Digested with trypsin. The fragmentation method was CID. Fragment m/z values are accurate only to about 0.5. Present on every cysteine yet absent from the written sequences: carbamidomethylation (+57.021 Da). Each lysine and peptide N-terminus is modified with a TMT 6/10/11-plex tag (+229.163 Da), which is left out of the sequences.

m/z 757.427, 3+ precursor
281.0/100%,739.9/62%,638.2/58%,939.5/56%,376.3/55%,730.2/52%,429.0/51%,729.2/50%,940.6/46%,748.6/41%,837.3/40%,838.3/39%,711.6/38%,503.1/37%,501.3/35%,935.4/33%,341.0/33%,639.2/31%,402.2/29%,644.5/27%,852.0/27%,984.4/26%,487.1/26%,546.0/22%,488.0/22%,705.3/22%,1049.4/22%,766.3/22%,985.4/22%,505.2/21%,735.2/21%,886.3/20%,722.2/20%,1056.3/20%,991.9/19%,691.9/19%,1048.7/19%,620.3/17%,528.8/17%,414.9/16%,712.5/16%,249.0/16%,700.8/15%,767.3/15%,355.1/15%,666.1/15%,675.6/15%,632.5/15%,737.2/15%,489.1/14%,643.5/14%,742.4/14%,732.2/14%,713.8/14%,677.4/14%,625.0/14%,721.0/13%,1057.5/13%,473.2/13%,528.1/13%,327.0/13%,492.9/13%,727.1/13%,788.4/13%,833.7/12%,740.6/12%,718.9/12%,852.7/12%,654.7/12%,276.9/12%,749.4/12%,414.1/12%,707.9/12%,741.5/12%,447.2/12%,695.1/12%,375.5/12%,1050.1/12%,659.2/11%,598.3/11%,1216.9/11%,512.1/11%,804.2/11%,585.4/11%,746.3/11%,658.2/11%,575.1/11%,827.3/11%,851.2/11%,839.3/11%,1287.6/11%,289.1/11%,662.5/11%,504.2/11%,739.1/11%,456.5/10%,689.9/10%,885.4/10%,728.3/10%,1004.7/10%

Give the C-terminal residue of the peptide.
Arginine (R)

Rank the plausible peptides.
- WLSLPLFEAFAQHVLNR [99%]

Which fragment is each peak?
638.2 → y5+
939.5 → b6+
729.2 → b4+
837.3 → y7+
501.3 → y4+ or a2+
935.4 → b14++
639.2 → y5+ iso1
402.2 → y3+
984.4 → y8+
766.3 → y6+
1048.7 → b16++
620.3 → y5-H2O+
528.1 → y9++
492.9 → y8++
598.3 → b3-H2O+
289.1 → y2+
885.4 → b13++

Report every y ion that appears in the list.
y2, y3, y5, y6, y7, y8 and y9.

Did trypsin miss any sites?
Count: 0.

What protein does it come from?
FAST kinase domain-containing protein 4 (TBRG4, Q969Z0), residues 344 to 360.